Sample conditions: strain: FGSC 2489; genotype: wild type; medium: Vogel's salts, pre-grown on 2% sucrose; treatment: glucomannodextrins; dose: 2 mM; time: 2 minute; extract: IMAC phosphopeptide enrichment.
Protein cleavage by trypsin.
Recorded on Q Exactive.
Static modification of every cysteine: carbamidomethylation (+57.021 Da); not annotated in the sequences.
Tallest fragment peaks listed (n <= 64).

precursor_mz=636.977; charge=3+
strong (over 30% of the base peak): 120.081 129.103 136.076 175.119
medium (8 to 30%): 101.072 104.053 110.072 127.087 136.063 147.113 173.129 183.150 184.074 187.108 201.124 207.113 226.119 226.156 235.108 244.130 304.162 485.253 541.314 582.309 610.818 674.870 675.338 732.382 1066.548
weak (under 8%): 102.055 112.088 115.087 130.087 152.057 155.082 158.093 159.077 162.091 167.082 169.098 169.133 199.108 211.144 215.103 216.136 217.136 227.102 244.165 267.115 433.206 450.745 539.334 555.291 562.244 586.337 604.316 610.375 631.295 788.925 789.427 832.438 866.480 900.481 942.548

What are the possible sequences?
FSLDKGPPS[Phospho]PKLEEER
Est. probability: 0.99

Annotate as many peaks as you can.
175.119 (y1), 304.162 (y2), 433.206 (y3), 562.244 (y4), 675.338 (y5), 900.481 (y7), 450.745 (y7^2), 631.295 (y10^2), 235.108 (b2), 158.093 (y1-NH3), 485.253 (y8-H3PO4^2), 1066.548 (y9-H3PO4), 582.309 (y10-H3PO4^2), 610.818 (y11-H3PO4^2), 674.870 (y12-H3PO4^2), 732.382 (y13-H3PO4^2), 788.925 (y14-H3PO4^2), 832.438 (y15-H3PO4^2), 207.113 (a2), 604.316 (p-H3PO4^3), 127.087 (GP-CO internal), 155.082 (GP internal), 173.129 (SL-CO internal), 201.124 (SL internal), 216.136 (DK-CO internal), 226.156 (PK internal), 244.130 (DK internal), 102.055 (E immonium), 112.088 (R-NH3 immonium), 120.081 (F immonium), 789.427 (y14-H3PO4^2 M+1)

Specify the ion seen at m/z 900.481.
It is y7 at m/z 900.481: the last 7 residues (PKLEEER), charge 1+.

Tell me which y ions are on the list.
y1, y2, y3, y4, y5, y7 and y10.

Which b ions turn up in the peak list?
b2.